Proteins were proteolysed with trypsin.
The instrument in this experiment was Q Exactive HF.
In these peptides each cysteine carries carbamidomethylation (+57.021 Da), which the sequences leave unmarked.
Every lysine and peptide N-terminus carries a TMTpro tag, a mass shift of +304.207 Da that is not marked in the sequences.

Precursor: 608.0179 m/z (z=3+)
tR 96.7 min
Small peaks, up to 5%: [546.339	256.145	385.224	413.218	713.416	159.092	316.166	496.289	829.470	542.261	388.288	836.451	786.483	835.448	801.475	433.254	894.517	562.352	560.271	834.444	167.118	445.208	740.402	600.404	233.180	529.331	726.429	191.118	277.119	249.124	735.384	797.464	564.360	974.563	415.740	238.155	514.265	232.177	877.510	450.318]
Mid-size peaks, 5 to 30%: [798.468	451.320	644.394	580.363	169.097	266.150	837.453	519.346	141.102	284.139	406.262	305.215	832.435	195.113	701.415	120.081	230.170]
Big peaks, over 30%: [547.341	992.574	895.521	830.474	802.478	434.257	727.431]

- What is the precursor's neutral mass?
  Computed: 1821.032 Da. Method: (m/z − 1.00728) × 3.

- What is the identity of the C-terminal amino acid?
  K, lysine.

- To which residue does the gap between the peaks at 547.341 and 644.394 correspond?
  Between the peaks lies a gap of 97.053, matching proline (P), for which the residue mass is 97.053.

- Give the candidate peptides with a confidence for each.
  ELPWPPAFEK (99%)

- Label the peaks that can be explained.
  120.081 Imm-F | 141.102 internal PA-CO | 159.092 Imm-W | 167.118 internal PP-CO | 169.097 internal PA | 195.113 internal PP | 249.124 internal FE-CO | 256.145 internal PW-CO | 266.150 internal PPA | 277.119 internal FE | 284.139 internal PW | 305.215 cleaved tag | 316.166 internal PAF | 406.262 a1 | 413.218 internal PPAF | 434.257 b1 | 445.208 internal PAFE | 451.320 y1 | 519.346 a2 | 529.331 b2-H2O | 542.261 internal PPAFE | 547.341 b2 | 562.352 y2-H2O | 580.363 y2 | 644.394 b3 | 727.431 y3 | 798.468 y4 | 802.478 a4 | 830.474 b4 | 877.510 y5-H2O | 895.521 y5 | 974.563 y6-H2O | 992.574 y6